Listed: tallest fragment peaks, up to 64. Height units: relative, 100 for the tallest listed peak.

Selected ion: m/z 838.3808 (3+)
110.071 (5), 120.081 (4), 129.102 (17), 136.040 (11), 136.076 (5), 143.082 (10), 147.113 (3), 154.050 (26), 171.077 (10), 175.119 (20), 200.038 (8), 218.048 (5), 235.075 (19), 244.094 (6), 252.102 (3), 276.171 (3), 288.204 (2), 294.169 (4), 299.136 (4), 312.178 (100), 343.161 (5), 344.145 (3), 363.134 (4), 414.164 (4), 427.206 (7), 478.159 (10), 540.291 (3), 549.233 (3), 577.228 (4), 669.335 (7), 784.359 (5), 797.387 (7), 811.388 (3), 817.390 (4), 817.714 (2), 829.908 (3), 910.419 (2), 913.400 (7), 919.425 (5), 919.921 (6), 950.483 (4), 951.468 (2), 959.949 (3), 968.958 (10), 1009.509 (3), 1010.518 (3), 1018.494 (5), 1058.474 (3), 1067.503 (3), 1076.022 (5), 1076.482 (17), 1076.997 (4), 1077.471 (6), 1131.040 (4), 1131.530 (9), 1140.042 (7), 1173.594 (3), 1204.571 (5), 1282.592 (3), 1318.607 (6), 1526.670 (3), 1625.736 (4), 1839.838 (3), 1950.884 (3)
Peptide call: SM[Oxidation]QDVVEDFKNKYEDEIN[Deamidated]HR
Estimated confidence: 0.99
Modifications: oxidation on M2 and deamidation on N18 | Molecular formula: C106H161N29O40S | Calculated mass: 2512.1176 Da | Explained intensity: 66% | Organism: Homo sapiens | Neutral mass: 2512.121 Da | Order not shown by the fragments: S1-M2, E7-D8, F9-K10, K12-Y13
Peak assignments: 110.071 = imm(H); 120.081 = imm(F); 136.076 = imm(Y); 171.077 = b2-CH4SO; 175.119 = y1; 235.075 = b2; 244.094 = int. QD; 276.171 = int. FK; 294.169 = y2-H2O; 299.136 = b3-CH4SO; 312.178 = y2; 343.161 = int. QDV; 344.145 = int. VED; 363.134 = b3; 414.164 = b4-CH4SO; 427.206 = y3; 478.159 = b4; 540.291 = y4; 549.233 = a5; 577.228 = b5; 669.335 = y5; 784.359 = y6; 797.387 = y12 2+; 910.419 = y14-H2O 2+; 913.400 = y7; 919.425 = y14 2+; 919.921 = y14 2+ isotope; 959.949 = y15-H2O 2+; 968.958 = y15 2+; 1018.494 = y16 2+; 1067.503 = y17-NH3 2+; 1131.040 = y18-H2O 2+; 1131.530 = y18-NH3 2+; 1140.042 = y18 2+; 1204.571 = y9; 1318.607 = y10

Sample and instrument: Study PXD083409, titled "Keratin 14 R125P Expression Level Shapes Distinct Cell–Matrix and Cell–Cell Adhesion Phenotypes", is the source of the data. Sample from Homo sapiens. The sample: material: integrin adhesion complexes from keratinocytes; time: 72 h culture; extract: DTBP-crosslinked integrin adhesion complex isolation, in-gel trypsin digestion. Proteolysis: trypsin. Instrument used: Q Exactive HF.